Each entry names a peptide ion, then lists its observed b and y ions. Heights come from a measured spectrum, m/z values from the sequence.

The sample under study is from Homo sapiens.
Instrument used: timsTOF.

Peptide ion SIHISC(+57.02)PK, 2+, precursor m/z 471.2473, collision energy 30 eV
(244.166;0.418) (y2)
(338.182;0.413) (b3)
(404.196;0.582) (y3)
(451.266;0.418) (b4)
(491.228;1.000) (y4)
(604.312;0.690) (y5)
(741.371;0.413) (y6)

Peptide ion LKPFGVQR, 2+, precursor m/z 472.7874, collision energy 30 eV
(242.186;0.041) (b2)
(303.178;0.066) (y2)
(402.246;0.017) (y3)
(459.267;0.079) (y4)
(606.336;0.490) (y5)
(703.389;1.000) (y6)
(831.484;0.038) (y7)

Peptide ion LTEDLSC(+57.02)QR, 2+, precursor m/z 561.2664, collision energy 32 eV
(303.178;0.940) (y2)
(459.209;0.583) (b4)
(463.208;0.298) (y3)
(550.240;0.643) (y4)
(663.324;1.000) (y5)
(778.351;0.774) (y6)
(819.355;0.643) (b7)
(907.394;0.690) (y7)
(1008.441;0.845) (y8)

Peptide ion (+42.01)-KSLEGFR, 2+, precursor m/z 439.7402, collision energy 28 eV
(322.187;0.741) (y2)
(379.209;0.991) (y3)
(508.251;0.938) (y4)
(621.336;0.509) (y5)
(708.367;1.000) (y6)

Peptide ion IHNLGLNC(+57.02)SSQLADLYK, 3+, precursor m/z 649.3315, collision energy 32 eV
(251.150;0.729) (b2)
(310.176;0.299) (y2)
(365.193;0.708) (b3)
(381.716;0.660) (b7++)
(423.260;0.382) (y3)
(461.732;0.903) (b8++)
(469.253;0.486) (y8++)
(478.277;0.646) (b4)
(535.299;1.000) (b5)
(538.287;0.257) (y4)
(609.324;0.750) (y5)
(648.383;0.903) (b6)
(722.408;0.660) (y6)
(762.426;0.146) (b7)
(791.401;0.507) (y14++)
(850.467;0.486) (y7)
(922.456;0.333) (b8)
(937.499;0.417) (y8)
(1009.488;0.354) (b9)
(1024.531;0.306) (y9)
(1096.520;0.743) (b10)
(1224.579;0.333) (b11)
(1298.604;0.306) (y11)

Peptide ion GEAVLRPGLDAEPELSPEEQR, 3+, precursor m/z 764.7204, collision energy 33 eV
(258.108;0.052) (b3)
(303.178;0.090) (y2)
(329.661;0.235) (y5++)
(357.177;0.130) (b4)
(373.177;0.143) (y6++)
(390.722;0.079) (b8++)
(429.719;0.183) (y7++)
(432.220;0.152) (y3)
(447.264;0.165) (b9++)
(470.261;0.090) (b5)
(494.241;0.079) (y8++)
(504.777;0.144) (b10++)
(540.296;0.147) (b11++)
(542.767;1.000) (y9++)
(561.263;0.092) (y4)
(604.817;0.290) (b12++)
(607.288;0.181) (y10++)
(626.362;0.468) (b6)
(642.807;0.120) (y11++)
(653.344;0.187) (b13++)
(658.315;0.467) (y5)
(717.865;0.177) (b14++)
(723.415;0.087) (b7)
(745.348;0.602) (y6)
(774.407;0.271) (b15++)
(817.923;0.079) (b16++)
(833.900;0.127) (y15++)
(858.432;0.241) (y7)
(893.520;0.090) (b9)
(911.950;0.088) (y16++)
(968.492;0.302) (y17++)
(987.474;0.057) (y8)
(1008.547;0.129) (b10)
(1053.545;0.141) (y19++)
(1079.584;0.094) (b11)
(1084.527;0.339) (y9)
(1208.627;0.185) (b12)
(1213.570;0.038) (y10)
(1434.722;0.036) (b14)
(1547.806;0.055) (b15)

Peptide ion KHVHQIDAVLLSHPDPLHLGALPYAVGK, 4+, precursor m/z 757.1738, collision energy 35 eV
(266.161;0.766) (b2)
(303.203;0.758) (y3)
(365.230;0.438) (b3)
(465.251;0.406) (b8++)
(514.785;0.453) (b9++)
(563.324;0.594) (y11++)
(571.327;0.680) (b10++)
(634.356;0.430) (y6)
(668.393;0.305) (y13++)
(725.906;0.750) (y14++)
(739.915;0.523) (b13++)
(747.440;0.438) (y7)
(774.433;0.508) (y15++)
(818.477;0.180) (y8)
(845.955;0.516) (b15++)
(858.458;0.398) (b7)
(875.499;0.859) (y9)
(886.478;0.656) (y17++)
(894.481;0.438) (b16++)
(929.495;0.250) (b8)
(951.023;0.688) (b17++)
(988.583;0.469) (y10)
(1028.564;0.258) (b9)
(1084.615;1.000) (y21++)
(1142.128;0.523) (y22++)
(1198.670;0.500) (y23++)
(1262.700;0.883) (y24++)

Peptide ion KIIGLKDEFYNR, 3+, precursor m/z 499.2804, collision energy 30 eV
(242.186;0.581) (b2)
(289.162;0.647) (y2)
(355.270;0.772) (b3)
(384.753;0.728) (b7++)
(412.292;0.434) (b4)
(452.225;0.471) (y3)
(486.233;0.551) (y7++)
(525.376;0.177) (b5)
(542.775;0.787) (y8++)
(571.285;0.323) (y9++)
(599.294;0.963) (y4)
(604.340;0.287) (b10++)
(627.828;1.000) (y10++)
(653.471;0.441) (b6)
(684.370;0.522) (y11++)
(728.336;0.691) (y5)
(843.363;0.750) (y6)
(897.540;0.184) (b8)
(971.458;0.368) (y7)
(1141.564;0.787) (y9)

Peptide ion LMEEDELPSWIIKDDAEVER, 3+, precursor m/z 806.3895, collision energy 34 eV
(503.217;0.964) (b4)
(603.310;0.452) (y5)
(747.287;0.845) (b6)
(779.399;0.893) (y13++)
(833.364;0.440) (y7)
(835.941;0.631) (y14++)
(860.371;0.952) (b7)
(900.462;0.929) (y15++)
(907.930;1.000) (b15++)
(957.976;0.238) (y16++)
(1022.497;0.619) (y17++)
(1087.018;0.940) (y18++)
(1343.619;0.512) (b11)

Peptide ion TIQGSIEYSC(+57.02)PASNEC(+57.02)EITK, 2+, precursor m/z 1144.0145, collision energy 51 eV
(487.251;0.352) (b5)
(600.335;0.732) (b6)
(729.378;0.747) (b7)
(779.360;0.662) (y6)
(892.441;0.718) (b8)
(980.435;0.873) (y8)
(1148.525;1.000) (y10)

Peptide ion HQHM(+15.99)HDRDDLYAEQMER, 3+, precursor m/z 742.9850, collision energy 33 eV
(594.734;0.504) (b9++)
(687.278;0.549) (b5)
(692.303;1.000) (y5)
(713.325;0.541) (y11++)
(732.807;0.829) (b11++)
(763.340;0.667) (y6)
(839.368;0.577) (y13++)
(926.404;0.387) (y7)
(981.415;0.640) (y15++)
(1039.488;0.081) (y8)
(1045.444;0.712) (y16++)

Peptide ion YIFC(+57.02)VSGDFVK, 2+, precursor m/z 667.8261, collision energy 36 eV
(246.181;0.425) (y2)
(277.155;0.817) (b2)
(424.223;0.199) (b3)
(508.277;0.613) (y4)
(565.298;0.521) (y5)
(584.254;0.258) (b4)
(652.330;1.000) (y6)
(751.398;0.312) (y7)
(911.429;0.753) (y8)
(942.403;0.113) (b8)
(1058.498;0.597) (y9)